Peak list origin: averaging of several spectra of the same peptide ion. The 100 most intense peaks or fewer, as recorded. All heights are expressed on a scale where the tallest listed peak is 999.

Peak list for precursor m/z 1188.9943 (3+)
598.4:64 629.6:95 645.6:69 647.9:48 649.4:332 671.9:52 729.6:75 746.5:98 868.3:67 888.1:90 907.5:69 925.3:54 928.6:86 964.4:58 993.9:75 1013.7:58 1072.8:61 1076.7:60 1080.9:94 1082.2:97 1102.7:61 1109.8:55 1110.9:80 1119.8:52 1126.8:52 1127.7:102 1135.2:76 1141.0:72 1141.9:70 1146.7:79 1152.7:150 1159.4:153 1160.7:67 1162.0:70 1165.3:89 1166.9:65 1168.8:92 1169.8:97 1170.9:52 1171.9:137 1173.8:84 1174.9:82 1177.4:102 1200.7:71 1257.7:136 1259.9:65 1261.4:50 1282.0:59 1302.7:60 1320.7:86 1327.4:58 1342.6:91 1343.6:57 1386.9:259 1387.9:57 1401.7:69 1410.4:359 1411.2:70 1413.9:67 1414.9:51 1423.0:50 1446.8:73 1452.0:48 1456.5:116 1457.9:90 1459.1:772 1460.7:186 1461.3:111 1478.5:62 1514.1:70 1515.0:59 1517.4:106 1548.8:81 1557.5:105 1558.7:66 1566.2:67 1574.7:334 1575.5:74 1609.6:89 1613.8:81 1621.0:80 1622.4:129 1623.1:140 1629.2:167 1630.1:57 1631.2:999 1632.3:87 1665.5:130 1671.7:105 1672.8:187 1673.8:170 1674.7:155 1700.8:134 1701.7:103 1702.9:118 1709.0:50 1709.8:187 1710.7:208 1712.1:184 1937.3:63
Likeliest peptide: [+304.2054]-INLTPVALMEATC[+57.0215]FANTAFGGK[+304.2054]PTK[+304.2054] 99%
Modifications: an iTRAQ 8-plex tag on the N-terminus, carbamidomethylation on C13, an iTRAQ 8-plex tag on K22 and an iTRAQ 8-plex tag on K25 | Explained intensity: 31% | Source protein: Glutathione reductase, cytosolic (At3g24170, P48641) | Protein's organism: Arabidopsis thaliana
Annotated peaks: y6^2 (598.4) | b9^2 (629.6) | b3 (645.6) | y3 (649.4) | b4 (746.5) | b7 (1013.7) | b17^2 (1076.7) | b8-NH3 (1109.8) | b8 (1126.8) | b9 (1257.7) | b10 (1386.9) | b10 isotope (1387.9) | y21^2 (1410.4) | y8 (1413.9) | y8 isotope (1414.9) | b11 (1457.9) | b22^2 (1459.1) | y22^2 (1460.7) | y23^2 (1517.4) | y24^2 (1574.7) | y10 (1629.2) | y10 isotope (1630.1)

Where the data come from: This sample is of Arabidopsis thaliana origin. Peptide fragmentation: CID. Expect fragment mass errors of up to 0.5 m/z.